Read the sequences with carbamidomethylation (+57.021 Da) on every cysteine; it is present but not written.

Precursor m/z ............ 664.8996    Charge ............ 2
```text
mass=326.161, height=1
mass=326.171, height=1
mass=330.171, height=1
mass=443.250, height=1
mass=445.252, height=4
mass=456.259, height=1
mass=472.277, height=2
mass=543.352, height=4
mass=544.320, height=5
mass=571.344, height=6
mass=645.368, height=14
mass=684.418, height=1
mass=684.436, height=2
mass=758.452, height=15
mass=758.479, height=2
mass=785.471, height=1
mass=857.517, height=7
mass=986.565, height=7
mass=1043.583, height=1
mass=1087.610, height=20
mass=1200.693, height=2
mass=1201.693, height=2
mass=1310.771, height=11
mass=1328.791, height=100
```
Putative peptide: KITEVITVNGVR
Match confidence: near certain
Competing matches: none
Molecular formula: C58H105N17O18
Matched intensity: 90%
Bond coverage: 8 of 11
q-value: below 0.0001
Protein match: Phosphomannomutase/phosphoglucomutase (CCNA_02347, A0A0H3CAF5)
Taxon: Caulobacter vibrioides
Residues whose order the peaks leave open: N9-R12
Annotated peaks:
- 1328.791: precursor
- 1087.610: y10
- 758.452: y7
- 645.368: y6
- 857.517: y8
- 986.565: y9
- 571.344: b5
- 544.320: y5
- 445.252: y4
- 543.352: a5
- 472.277: b4
- 684.436: b6
- 1200.693: y11
- 1201.693: y11 iso1
- 443.250: ITEV internal
- 785.471: b7

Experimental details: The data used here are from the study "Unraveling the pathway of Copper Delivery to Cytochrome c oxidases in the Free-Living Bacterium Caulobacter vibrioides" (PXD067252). Sample origin: Caulobacter vibrioides NA1000. Conditions of this sample: strain: NA1000; material: whole cells. The peptides result from digestion with trypsin. The mass spectrometer was timsTOF Pro.